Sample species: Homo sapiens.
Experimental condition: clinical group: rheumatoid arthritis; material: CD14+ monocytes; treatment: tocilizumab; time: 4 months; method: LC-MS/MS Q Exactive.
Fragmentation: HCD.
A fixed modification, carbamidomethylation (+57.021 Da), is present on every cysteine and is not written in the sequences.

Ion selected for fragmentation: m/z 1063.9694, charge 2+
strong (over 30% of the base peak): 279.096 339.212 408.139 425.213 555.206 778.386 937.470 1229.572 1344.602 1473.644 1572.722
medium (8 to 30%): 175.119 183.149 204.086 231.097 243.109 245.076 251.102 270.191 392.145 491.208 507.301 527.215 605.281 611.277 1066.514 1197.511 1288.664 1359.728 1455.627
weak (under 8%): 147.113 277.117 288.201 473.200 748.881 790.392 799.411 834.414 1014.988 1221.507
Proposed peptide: YDEFVEDYEPTKADSYR [90%]
Mods: none
Elemental formula: C95H131N21O35
Precursor mass error: +5.9 ppm
Order not shown by the fragments: Y1-D2, P10-K12, A13-D14, S15-Y16
Peak identities: y8 (937.47) | y12 (1473.64) | b3 (408.14) | b2 (279.10) | y10 (1229.57) | y3 (425.21) | y11 (1344.60) | b4 (555.21) | y13 (1572.72) | y9 (1066.51) | y1 (175.12) | internal DEF (392.15) | y12-H2O (1455.63) | y5 (611.28) | a2 (251.10) | internal DE (245.08) | a4 (527.22) | internal EF (277.12)